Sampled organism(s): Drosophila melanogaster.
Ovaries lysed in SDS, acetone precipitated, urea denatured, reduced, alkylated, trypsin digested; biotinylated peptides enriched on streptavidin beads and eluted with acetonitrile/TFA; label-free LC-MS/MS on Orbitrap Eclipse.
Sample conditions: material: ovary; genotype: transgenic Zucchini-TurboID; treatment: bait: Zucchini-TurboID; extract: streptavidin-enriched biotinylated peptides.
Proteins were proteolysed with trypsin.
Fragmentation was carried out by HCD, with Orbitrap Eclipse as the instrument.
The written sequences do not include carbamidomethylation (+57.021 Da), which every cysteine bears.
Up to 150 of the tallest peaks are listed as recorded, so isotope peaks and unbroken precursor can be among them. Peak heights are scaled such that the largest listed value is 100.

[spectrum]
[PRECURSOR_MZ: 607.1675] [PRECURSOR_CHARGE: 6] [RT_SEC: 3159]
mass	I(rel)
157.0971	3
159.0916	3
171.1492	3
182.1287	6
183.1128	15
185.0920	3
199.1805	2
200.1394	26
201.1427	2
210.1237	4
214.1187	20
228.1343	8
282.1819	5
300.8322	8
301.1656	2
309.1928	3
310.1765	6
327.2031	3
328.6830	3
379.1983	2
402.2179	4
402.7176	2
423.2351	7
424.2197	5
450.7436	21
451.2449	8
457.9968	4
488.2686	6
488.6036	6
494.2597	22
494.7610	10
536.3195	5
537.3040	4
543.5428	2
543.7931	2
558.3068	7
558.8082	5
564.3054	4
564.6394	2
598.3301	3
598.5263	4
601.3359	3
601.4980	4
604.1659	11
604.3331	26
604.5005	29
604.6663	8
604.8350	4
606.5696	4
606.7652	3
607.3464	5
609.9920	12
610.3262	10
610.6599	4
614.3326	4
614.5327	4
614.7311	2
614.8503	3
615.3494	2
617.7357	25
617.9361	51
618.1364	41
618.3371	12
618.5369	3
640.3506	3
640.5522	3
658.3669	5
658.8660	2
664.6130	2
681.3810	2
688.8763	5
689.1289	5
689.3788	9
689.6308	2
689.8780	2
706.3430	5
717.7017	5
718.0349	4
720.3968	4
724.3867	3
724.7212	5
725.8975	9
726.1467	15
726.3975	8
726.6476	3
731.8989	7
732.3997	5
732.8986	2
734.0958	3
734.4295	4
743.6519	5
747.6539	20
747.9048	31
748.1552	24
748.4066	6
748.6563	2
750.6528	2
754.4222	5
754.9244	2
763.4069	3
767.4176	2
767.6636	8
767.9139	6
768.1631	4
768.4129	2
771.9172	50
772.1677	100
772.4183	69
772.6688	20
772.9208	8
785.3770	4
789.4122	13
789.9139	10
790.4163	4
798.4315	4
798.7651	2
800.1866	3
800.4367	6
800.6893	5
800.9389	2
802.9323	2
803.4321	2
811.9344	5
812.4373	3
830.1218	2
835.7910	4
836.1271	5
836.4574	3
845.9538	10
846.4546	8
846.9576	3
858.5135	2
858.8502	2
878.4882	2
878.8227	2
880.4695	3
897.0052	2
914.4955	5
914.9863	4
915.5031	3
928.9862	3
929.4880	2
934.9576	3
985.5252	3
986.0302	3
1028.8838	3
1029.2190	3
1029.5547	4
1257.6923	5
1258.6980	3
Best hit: QVVNIPSFVVRLDSQKHIDFSLKSPFGGGRPGR - near certain
Mods: none; Calculated mass: 3636.9641 Da; Explained intensity: 33%; Backbone bonds with an ion: 15 of 32; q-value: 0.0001; Taxon: Drosophila melanogaster
Assigned peaks: precursor-H2O^6+ M+2 (604.50), a2 (200.14), precursor-H2O^6+ M+1 (604.33), y10^2+ (494.26), y9^2+ (450.74), y15^2+ (789.41), y17^3+ (609.99), precursor-H2O^6+ (604.17), y15^2+ M+1 (789.91), y10^2+ M+1 (494.76), y17^3+ M+1 (610.33), y16^2+ (845.95), y16^2+ M+1 (846.45), precursor-H2O^6+ M+3 (604.67), y9^2+ M+1 (451.24), y9^3+ (300.83), b2 (228.13), y14^2+ (731.90), y11^2+ (558.31), b4-H2O (423.24), y14^3+ (488.27), y14^3+ M+1 (488.60), b3-NH3 (310.18), y14^2+ M+1 (732.40), b5-H2O (536.32), b4-NH3 (424.22), y20^3+ M+1 (724.72), y13^2+ (658.37), y11^2+ M+1 (558.81), b2-H2O (210.12), b5-NH3 (537.30), y8^2+ (402.22), y17^3+ M+2 (610.66), y16^3+ (564.31), y15^2+ M+2 (790.42), y28^3+ M+2 (1029.55), b7-H2O (720.40), y12^2+ (614.85), y16^2+ M+2 (846.96), y28^3+ M+1 (1029.22), y20^3+ (724.39), y28^3+ (1028.88), b3 (327.20), b3-H2O (309.19), y7^2+ (328.68), b16-H2O^2+ (897.01), y12^2+ M+1 (615.35), y14^2+ M+2 (732.90), y13^2+ M+1 (658.87), y9^3+ M+1 (301.17), y8 (803.43), y16^3+ M+1 (564.64), y8^2+ M+1 (402.72), a2 M+1 (201.14)